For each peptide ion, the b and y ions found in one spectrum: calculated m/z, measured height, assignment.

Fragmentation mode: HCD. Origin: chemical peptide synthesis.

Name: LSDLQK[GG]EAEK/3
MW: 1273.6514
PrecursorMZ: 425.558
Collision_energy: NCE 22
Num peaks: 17
147.113 13 y1
201.123 19 b2
276.155 5 y2
316.150 9 b3
347.193 11 y3
359.690 8 y5^2
400.219 2 b6^2
423.719 8 y6^2
429.234 5 b4
476.235 16 y4
480.261 18 y7^2
537.775 28 y8^2
557.293 5 b5
581.291 100 y9^2
718.373 22 y5
846.432 8 y6
959.516 2 y7

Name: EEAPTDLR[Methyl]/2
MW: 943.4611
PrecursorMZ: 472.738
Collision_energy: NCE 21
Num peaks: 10
189.135 3 y1
259.092 11 b2
302.219 12 y2
308.177 100 y5^2
330.130 6 b3
343.695 25 y6^2
417.246 5 y3
518.293 8 y4
615.346 49 y5
686.383 20 y6

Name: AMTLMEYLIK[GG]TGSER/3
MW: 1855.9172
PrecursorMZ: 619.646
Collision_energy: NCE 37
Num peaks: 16
175.119 16 y1
203.085 28 b2
304.133 15 b3
304.162 2 y2
391.194 7 y3
396.204 7 y6^2
417.217 2 b4
448.215 43 y4
452.746 11 y7^2
549.263 95 y5
791.401 100 y6
904.485 79 y7
1017.569 49 y8
1180.632 37 y9
1309.675 24 y10
1440.715 14 y11

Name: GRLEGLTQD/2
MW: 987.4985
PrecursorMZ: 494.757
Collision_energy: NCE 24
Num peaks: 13
134.045 12 y1
214.130 3 b2
262.103 31 y2
313.685 4 b6^2
327.214 3 b3
363.151 22 y3
364.208 19 b7^2
428.238 12 b8^2
456.257 17 b4
513.278 6 b5
626.362 100 b6
727.410 85 b7
855.468 12 b8

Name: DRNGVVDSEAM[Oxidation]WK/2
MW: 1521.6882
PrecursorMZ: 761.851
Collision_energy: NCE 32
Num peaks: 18
147.113 48 y1
272.135 7 b2
333.192 100 y2
480.228 26 y3
486.723 8 b9^2
522.241 7 b10^2
542.268 22 b5
551.265 29 y4
641.337 38 b6
704.338 68 y12^2
756.363 95 b7
767.339 35 y6
843.396 9 b8
882.366 8 y7
972.438 58 b9
981.435 10 y8
1043.475 66 b10
1190.511 61 b11

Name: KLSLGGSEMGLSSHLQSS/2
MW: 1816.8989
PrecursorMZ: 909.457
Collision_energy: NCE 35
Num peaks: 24
106.050 21 y1
242.186 79 b2
321.140 42 y3
329.218 53 b3
434.225 21 y4
442.302 26 b4
499.324 21 b5
571.283 90 y5
643.377 16 b7
658.315 47 y6
692.848 100 b14^2
745.348 47 y7
749.390 37 b15^2
772.420 37 b8
813.419 58 b16^2
856.935 16 b17^2
903.460 26 b9
915.453 63 y9
960.482 53 b10
1073.566 68 b11
1160.598 42 b12
1247.630 79 b13
1376.611 26 y14
1384.689 37 b14

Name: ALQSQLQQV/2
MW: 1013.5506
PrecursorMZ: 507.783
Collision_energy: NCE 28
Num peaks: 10
118.086 71 y1
185.128 91 b2
246.145 100 y2
313.187 68 b3
374.203 21 y3
400.219 32 b4
487.287 21 y4
528.278 89 b5
641.362 73 b6
769.420 38 b7

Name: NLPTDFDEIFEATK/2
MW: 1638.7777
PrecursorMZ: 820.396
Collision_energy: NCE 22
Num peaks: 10
228.134 10 b2
325.187 1 b3
595.309 1 y5
706.833 100 y12^2
763.375 3 y13^2
952.462 2 y8
1099.531 2 y9
1214.558 2 y10
1315.605 1 y11
1412.658 17 y12

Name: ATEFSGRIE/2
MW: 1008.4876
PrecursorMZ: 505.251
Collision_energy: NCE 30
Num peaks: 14
148.060 7 y1
173.092 28 b2
261.145 4 y2
281.153 8 y5^2
302.135 11 b3
354.687 6 y6^2
417.246 2 y3
469.733 2 y8^2
474.267 34 y4
561.299 80 y5
708.367 100 y6
749.358 3 b7
837.410 64 y7
938.458 2 y8

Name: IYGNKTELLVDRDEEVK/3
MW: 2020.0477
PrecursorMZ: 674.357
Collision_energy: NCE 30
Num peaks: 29
147.113 11 y1
246.181 14 y2
277.155 16 b2
334.176 2 b3
375.224 2 y3
388.201 2 y6^2
495.249 1 y8^2
504.266 5 y4
551.791 2 y9^2
576.314 4 b5
608.333 4 y10^2
672.854 6 y11^2
677.362 1 b6
723.378 24 y12^2
775.394 6 y6
787.425 1 y13^2
806.404 2 b7
844.447 16 y14^2
872.957 100 y15^2
888.444 3 b15^2
890.421 3 y7
919.488 2 b8
937.978 2 b16^2
954.489 41 y16^2
989.490 6 y8
1102.574 5 y9
1215.658 2 y10
1344.701 2 y11
1445.748 4 y12